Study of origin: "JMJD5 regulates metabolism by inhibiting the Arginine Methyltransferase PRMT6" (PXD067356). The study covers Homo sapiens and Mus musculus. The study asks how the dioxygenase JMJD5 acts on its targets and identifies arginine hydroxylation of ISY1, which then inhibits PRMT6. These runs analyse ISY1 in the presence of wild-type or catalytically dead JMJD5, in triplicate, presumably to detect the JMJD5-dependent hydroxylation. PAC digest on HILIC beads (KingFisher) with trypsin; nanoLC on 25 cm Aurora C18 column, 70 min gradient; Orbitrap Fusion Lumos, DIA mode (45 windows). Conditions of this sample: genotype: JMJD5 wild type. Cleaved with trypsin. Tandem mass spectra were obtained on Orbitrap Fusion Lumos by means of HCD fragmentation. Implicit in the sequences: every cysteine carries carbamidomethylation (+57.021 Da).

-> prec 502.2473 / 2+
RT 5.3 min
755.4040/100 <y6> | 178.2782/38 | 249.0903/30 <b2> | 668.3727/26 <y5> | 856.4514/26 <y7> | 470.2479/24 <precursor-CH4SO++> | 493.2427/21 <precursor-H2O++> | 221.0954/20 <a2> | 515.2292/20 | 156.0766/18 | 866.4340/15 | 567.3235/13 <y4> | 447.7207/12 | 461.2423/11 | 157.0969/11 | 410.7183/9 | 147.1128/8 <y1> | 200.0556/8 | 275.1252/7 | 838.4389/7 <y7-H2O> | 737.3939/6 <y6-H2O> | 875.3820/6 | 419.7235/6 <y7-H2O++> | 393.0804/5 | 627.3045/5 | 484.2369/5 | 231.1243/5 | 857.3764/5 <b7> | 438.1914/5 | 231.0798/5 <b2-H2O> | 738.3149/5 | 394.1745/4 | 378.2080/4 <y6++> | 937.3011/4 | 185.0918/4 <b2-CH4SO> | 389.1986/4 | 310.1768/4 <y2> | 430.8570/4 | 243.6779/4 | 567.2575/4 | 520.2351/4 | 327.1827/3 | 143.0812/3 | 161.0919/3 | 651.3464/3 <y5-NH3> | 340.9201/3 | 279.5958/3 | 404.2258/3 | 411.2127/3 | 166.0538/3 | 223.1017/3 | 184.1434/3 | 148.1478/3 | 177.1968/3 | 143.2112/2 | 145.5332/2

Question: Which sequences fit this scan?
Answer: M(+15.99)TSTTRYK (confidence 0.99)

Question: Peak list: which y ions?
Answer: y1, y2, y4, y5, y6 and y7.